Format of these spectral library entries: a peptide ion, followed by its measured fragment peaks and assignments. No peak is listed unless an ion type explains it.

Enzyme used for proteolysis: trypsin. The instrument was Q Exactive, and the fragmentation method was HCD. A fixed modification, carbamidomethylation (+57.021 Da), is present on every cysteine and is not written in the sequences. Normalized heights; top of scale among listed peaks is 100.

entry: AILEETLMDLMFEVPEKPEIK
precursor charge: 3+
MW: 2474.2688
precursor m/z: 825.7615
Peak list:
185.13 = 58 (b2)
187.14 = 9 (TL-28 internal)
201.12 = 12 (DL-28 internal)
215.14 = 34 (TL internal)
227.10 = 23 (PE internal)
229.12 = 9 (DL internal)
231.10 = 10 (ET internal)
243.13 = 41 (LE internal)
259.09 = 8 (EE internal)
260.20 = 22 (y2)
277.12 = 10 (FE internal)
298.21 = 16 (b3)
326.17 = 14 (EVP internal)
340.19 = 8 (PEI internal)
355.20 = 36 (PEK internal)
360.16 = 21 (LMD internal)
372.18 = 12 (LEE internal)
455.21 = 15 (EVPE internal)
486.29 = 52 (y4)
581.30 = 9 (PEKPE internal)
614.39 = 15 (y5)
694.38 = 16 (PEKPEI internal)
840.48 = 100 (y7)
939.55 = 23 (y8)
1068.59 = 14 (y9)
1215.66 = 33 (y10)
1346.70 = 26 (y11)
1574.81 = 12 (y13)
1575.82 = 12 (y13+i)
Assignment confidence: 99%

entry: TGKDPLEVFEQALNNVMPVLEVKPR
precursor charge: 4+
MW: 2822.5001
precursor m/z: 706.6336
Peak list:
197.13 = 5 (PV internal)
228.13 = 7 (LN internal)
229.09 = 20 (NN internal)
249.12 = 4 (FE-28 internal)
272.17 = 16 (y2)
277.12 = 14 (FE internal)
328.16 = 10 (NNV internal)
371.19 = 12 (b7(2+))
371.23 = 4 (y6(2+))
400.27 = 13 (y3)
402.20 = 7 (b4)
405.18 = 6 (FEQ internal)
420.73 = 5 (b8(2+))
439.25 = 5 (PLEV internal)
455.22 = 5 (DPLE internal)
469.29 = 14 (y8(2+))
499.34 = 16 (y4)
534.82 = 7 (y9(2+))
612.34 = 6 (b6)
628.38 = 11 (y5)
698.39 = 7 (y12(2+))
698.89 = 7 (y12(2+)+i)
741.38 = 32 (b7)
741.46 = 25 (y6)
840.45 = 38 (b8)
840.52 = 7 (y7)
937.58 = 100 (y8)
987.52 = 6 (b9)
1068.62 = 44 (y9)
1281.74 = 6 (y11)
Assignment confidence: 99%

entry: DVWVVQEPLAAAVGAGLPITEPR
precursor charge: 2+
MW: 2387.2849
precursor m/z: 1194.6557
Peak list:
175.12 = 6 (y1)
215.10 = 7 (b2)
228.13 = 6 (VQ internal)
258.11 = 7 (QE internal)
258.16 = 10 (VW-28 internal)
272.17 = 42 (y2)
286.15 = 15 (VW internal)
357.18 = 6 (VQE internal)
401.18 = 63 (b3)
500.25 = 48 (b4)
523.32 = 5 (PLAAAV internal)
599.32 = 12 (b5)
712.40 = 33 (y6)
856.42 = 13 (b7)
882.50 = 14 (y8)
953.54 = 5 (y9)
1010.56 = 28 (y10)
1109.63 = 9 (y11)
1110.63 = 11 (y11+i)
1180.67 = 15 (y12)
1251.70 = 18 (y13)
1322.74 = 9 (y14)
1532.88 = 70 (y16)
1533.88 = 100 (y16+i)
1661.92 = 14 (y17)
1662.92 = 23 (y17+i)
1772.97 = 6 (y18-17)
1773.96 = 7 (b18)
1789.98 = 12 (y18)
1790.98 = 24 (y18+i)
1889.05 = 8 (y19)
Assignment confidence: 99%